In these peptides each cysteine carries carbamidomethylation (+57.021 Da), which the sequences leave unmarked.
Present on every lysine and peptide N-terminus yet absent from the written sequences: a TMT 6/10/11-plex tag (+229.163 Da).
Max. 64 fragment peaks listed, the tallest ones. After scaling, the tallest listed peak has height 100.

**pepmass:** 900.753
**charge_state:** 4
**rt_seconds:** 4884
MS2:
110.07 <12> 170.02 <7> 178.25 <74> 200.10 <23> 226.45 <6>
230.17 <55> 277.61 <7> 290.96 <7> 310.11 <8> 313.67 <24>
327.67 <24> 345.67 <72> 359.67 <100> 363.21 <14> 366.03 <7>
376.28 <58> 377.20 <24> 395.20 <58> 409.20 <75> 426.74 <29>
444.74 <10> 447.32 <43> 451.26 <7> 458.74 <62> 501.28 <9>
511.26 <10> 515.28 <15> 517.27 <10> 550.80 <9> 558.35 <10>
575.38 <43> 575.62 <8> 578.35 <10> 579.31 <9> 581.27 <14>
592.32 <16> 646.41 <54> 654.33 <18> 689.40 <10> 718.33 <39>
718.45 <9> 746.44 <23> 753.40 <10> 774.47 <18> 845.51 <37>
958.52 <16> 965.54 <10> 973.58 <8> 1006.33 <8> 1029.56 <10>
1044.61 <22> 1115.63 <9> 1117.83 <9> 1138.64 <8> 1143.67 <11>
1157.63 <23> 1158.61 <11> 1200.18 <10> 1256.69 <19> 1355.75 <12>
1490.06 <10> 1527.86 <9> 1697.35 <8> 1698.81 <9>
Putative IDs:
1. M(ox)GM(ox)HVVIATPAGYKPDAQVVAQAQAQAK (prob. 0.99)
Mods: oxidation on M1 and oxidation on M3 | Chemical formula: C150[13C]12H266N39[15N]3O45S2 | Cleavages seen: 16 of 27 | Source protein: Ornithine carbamoyltransferase (Dhaf_0794, B8FWX1) | Location: 181-208 | Organism: Desulfitobacterium hafniense | Precursor neutral mass: 3598.983 Da | Stretches of unproven order: M1-M3, P10-V19
Annotation: y1 = 376.28; y2 = 447.32; y3 = 575.38; y4 = 646.41; y5 = 774.47; y6 = 845.51; y7 = 973.58; y8 = 1044.61; y9 = 1143.67; y19(2+) = 1200.18; b3 = 581.27; b4 = 718.33; b4(2+) = 359.67; b5(2+) = 409.20; b6(2+) = 458.74; b7 = 1029.56; b7(2+) = 515.28; b8(2+) = 550.80; y3-NH3 = 558.35; b3-CH4SO = 517.27; b4-CH4SO = 654.33; b5-CH4SO = 753.40; b7-CH4SO = 965.54; b9-H2O(2+) = 592.32; internal-AQ = 200.10; internal-PDAQV = 511.26; internal-GYK = 578.35; internal-PAGYK = 746.44; Imm-H = 110.07; cleaved tag = 230.17

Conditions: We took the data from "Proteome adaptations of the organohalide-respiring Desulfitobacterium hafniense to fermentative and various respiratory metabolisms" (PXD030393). Material from Desulfitobacterium hafniense DCB-2 was analysed. Conditions of this sample: strain: DCB-2; material: cells; extract: OFF-Gel peptide fraction; fraction: 11. Protein cleavage by trypsin. The spectra come from Orbitrap Fusion Lumos, and fragmentation was by HCD.